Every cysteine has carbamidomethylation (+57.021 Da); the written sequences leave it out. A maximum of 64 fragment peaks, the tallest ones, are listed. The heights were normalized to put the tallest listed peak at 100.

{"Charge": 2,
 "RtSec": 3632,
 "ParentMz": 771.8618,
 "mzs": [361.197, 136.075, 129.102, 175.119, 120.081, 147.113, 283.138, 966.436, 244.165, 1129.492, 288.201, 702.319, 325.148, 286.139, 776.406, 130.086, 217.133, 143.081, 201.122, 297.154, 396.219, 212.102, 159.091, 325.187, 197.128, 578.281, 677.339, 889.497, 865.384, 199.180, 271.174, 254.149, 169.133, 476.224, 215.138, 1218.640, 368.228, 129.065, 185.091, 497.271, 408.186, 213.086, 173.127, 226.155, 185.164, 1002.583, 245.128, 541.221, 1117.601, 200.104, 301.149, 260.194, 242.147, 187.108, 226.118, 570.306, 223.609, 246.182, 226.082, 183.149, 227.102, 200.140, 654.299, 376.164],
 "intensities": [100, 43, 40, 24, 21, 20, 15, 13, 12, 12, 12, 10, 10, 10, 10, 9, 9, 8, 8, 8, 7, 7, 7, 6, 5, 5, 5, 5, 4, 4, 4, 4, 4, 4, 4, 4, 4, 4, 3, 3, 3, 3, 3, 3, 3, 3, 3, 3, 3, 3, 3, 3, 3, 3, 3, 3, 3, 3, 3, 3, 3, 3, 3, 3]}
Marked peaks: [(361.197, "y2"), (136.075, "Y immonium"), (175.119, "y1"), (283.138, "b4-H2O"), (966.436, "y7"), (1129.492, "y8"), (702.319, "y5"), (143.081, "b2"), (396.219, "b5-H2O"), (159.091, "W immonium"), (197.128, "internal TL-H2O"), (865.384, "y6"), (476.224, "y3"), (215.138, "internal TL"), (129.065, "internal AG"), (200.104, "b3"), (301.149, "b4"), (227.102, "internal PE")]
Peptide call: AAGTLYTYPEN[+0.9840]WR
How sure: 99%
Alternatives: none in contention
Modified residues: deamidation on N11 | Formula: C71H99N17O22 | Intensity explained: 48% | Bonds covered: 10 of 12 | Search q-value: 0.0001 | Species: Mus musculus | Measured neutral mass: 1541.709 Da | Order not shown by the fragments: P9-E10

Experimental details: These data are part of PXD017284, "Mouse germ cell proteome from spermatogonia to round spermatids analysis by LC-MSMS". Species sampled: Mus musculus. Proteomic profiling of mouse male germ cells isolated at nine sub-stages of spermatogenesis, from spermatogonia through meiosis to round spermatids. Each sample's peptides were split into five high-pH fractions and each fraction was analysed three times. Sample details: material: male germ cells; fraction: fraction 2. Protease: trypsin. Instrument = Q Exactive HF; fragmentation = HCD.